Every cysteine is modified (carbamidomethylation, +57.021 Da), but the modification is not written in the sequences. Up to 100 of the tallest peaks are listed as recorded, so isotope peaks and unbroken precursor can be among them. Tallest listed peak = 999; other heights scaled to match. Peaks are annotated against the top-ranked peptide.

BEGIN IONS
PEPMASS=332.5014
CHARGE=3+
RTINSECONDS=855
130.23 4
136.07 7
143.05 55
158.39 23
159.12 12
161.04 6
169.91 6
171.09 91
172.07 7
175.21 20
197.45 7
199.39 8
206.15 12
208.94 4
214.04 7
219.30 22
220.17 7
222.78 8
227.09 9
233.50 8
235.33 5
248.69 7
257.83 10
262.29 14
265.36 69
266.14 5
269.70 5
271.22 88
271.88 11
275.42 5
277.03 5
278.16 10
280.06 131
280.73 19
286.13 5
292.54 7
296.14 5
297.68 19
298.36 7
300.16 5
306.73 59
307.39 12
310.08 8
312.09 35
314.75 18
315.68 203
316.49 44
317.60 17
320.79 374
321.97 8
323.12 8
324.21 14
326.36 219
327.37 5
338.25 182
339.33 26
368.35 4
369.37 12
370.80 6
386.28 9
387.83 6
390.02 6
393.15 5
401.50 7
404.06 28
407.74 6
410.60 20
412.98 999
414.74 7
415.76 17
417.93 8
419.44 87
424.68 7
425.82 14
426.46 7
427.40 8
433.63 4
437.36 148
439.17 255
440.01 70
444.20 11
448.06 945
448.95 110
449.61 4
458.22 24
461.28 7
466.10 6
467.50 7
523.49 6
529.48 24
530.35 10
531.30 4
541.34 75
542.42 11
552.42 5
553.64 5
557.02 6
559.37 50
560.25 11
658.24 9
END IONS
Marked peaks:
ion	m/z
y1	175.21
y3++	219.30
b5-H2O++	271.22
b5++ or y6+++	280.06
b6-H2O++	320.79
y2	338.25
y6++	419.44
y3	437.36
y7-H2O++ or y7-NH3++	439.17
y7++	448.06
b5-H2O	541.34
b5-H2O iso1	542.42
b5	559.37
b5 iso1	560.25
Best candidate: TGREDVYR
ID confidence: 0.99
Alternative assignments: -
Modifications: none
Molecular formula: C41H66N14O15
Mass error: -0.8 ppm
Share of listed intensity explained: 47%
Bond coverage: 5 of 7
Neutral mass: 994.482 Da

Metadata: Sample: Verticillium longisporum. The study compares the secreted proteins (exoproteome) of the vascular plant pathogen Verticillium longisporum grown in different media, including non-plant media, pectin-rich simulated xylem medium and xylem sap extracted from Brassica napus. Pre-grown mycelium was shifted into each medium for four days, and supernatant proteins were analysed by gel-based label-free LC-MS/MS. Sample details: strain: Vl43; material: culture supernatant (exoproteome); medium: simulated xylem medium; time: 4 days in test medium after 4 days pre-culture. The protease used was trypsin. Mass spectrometer: LTQ Orbitrap Velos. Fragmentation method: CID. Fragments were measured at unit resolution, so match them within 0.5 m/z.